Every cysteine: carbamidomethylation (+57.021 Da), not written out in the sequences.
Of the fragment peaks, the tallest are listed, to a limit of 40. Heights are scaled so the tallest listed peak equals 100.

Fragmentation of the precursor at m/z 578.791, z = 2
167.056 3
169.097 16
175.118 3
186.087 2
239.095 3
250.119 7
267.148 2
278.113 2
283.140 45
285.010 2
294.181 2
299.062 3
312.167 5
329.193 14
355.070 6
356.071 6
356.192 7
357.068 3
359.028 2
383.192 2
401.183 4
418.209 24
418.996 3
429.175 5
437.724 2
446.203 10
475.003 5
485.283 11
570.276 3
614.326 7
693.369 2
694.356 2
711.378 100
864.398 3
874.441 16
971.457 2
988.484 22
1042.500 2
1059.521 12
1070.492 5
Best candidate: PANYPEGVPGR
Assignment confidence: 99%
Molecular formula: C51H77N15O16 | Intensity explained: 86% | Protein: TIGR00282 family metallophosphoesterase (aq_1794, O67663) | Position in protein: 88-98 | Taxon: Aquifex aeolicus | Order not fixed by the main ion series: G7-V8, P9-G10
Fragment ions: [(711.378, "y7"), (283.140, "b3"), (418.209, "a4"), (988.484, "y9"), (169.097, "b2"), (874.441, "y8"), (329.193, "y3"), (1059.521, "y10"), (485.283, "y5"), (446.203, "b4"), (250.119, "NY-CO internal"), (614.326, "y6"), (356.192, "y7 2+"), (429.175, "b4-NH3"), (312.167, "y3-NH3"), (570.276, "prec-NH3 2+"), (175.118, "y1"), (971.457, "y9-NH3"), (693.369, "y7-H2O"), (186.087, "AN internal"), (437.724, "y8 2+"), (278.113, "NY internal"), (383.192, "PEGV internal"), (1042.500, "y10-NH3"), (694.356, "y7-NH3")]

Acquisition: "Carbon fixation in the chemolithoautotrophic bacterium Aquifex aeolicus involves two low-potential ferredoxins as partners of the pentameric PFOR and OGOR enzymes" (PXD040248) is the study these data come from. Organism of origin: Aquifex aeolicus. Experimental condition: strain: VF5; material: cells; medium: SME mineral medium with thiosulfate under H2/CO2; time: late exponential phase; extract: total protein extract (5% SDS), S-Trap digestion. Digestion was done with trypsin. Acquired on Q Exactive with HCD.